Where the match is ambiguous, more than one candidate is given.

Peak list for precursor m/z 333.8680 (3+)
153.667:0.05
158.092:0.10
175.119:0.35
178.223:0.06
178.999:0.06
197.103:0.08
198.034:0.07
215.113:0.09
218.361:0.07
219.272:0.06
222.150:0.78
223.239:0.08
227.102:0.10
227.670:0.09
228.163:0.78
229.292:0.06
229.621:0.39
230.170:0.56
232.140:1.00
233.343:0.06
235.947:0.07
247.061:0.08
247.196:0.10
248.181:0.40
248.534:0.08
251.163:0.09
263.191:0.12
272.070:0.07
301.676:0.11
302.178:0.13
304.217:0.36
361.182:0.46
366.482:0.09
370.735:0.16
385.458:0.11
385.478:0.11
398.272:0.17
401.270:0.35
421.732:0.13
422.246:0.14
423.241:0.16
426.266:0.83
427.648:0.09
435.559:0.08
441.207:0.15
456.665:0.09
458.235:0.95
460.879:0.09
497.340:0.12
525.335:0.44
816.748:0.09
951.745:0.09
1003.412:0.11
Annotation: 175.119 (y1+ +R), 232.140 (y2+ +G), 361.182 (y3+ +E), 458.235 (y4+ +P), 229.621 (y4++), 222.150 (b2++ +[TMT6plex]-GR), 158.092 (y1-NH3+), 215.113 (y2-NH3+), 441.207 (y4-NH3+), 426.266 (b2-NH3+), 525.335 (b3-NH3+), 227.102 (internal PE), 230.170 (tag ion)
Putative IDs:
- [TMT6plex]-GRVPEGR	confident
Mods: a TMT 6/10/11-plex tag on the N-terminus; Elemental formula: C39[13C]4H75N14[15N]O12; Monoisotopic mass: 998.5824 Da; Error: -0.2 ppm; Intensity explained: 54%; Neutral mass: 998.582 Da

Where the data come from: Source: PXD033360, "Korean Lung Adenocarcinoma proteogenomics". Organism of origin: Homo sapiens. Conditions of this sample: material: lung tissue; clinical group: never-smoker lung adenocarcinoma without EGFR or ALK alteration; extract: tryptic peptides, high-pH reversed-phase fraction, global proteome; fraction: 23. The peptides result from digestion with trypsin. These are HCD spectra acquired on Q Exactive.